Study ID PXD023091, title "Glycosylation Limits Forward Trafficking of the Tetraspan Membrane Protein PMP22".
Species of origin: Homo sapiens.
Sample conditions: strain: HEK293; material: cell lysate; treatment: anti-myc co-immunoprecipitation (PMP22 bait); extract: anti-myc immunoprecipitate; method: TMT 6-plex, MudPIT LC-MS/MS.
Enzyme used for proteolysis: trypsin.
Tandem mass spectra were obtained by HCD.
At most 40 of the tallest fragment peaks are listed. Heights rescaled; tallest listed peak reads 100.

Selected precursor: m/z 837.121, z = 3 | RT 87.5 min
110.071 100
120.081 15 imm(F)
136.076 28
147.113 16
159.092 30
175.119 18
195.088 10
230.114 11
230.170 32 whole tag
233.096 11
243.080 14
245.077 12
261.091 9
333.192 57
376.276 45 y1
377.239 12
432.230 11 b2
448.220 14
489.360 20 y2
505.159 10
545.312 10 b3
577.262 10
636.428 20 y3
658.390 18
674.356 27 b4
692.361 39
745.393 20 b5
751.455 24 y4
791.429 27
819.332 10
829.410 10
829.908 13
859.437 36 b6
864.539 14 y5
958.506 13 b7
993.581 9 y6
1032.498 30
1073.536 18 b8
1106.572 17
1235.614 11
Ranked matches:
1) [TMT6plex]-SDLEANVDTLTQEIDFLK[TMT6plex] | 99%
Mods: a TMT 6/10/11-plex tag on the N-terminus and a TMT 6/10/11-plex tag on K18; Molecular formula: C105[13C]8H183N23[15N]2O38; Calculated mass: 2508.3365 Da; Matched intensity: 37%; Protein: Keratin, type II cuticular Hb4 (KRT84, Q9NSB2); Residues: 282-299; Organism: Homo sapiens; Precursor neutral mass: 2508.341 Da; Order taken from the database: S1-D2, T9-Q12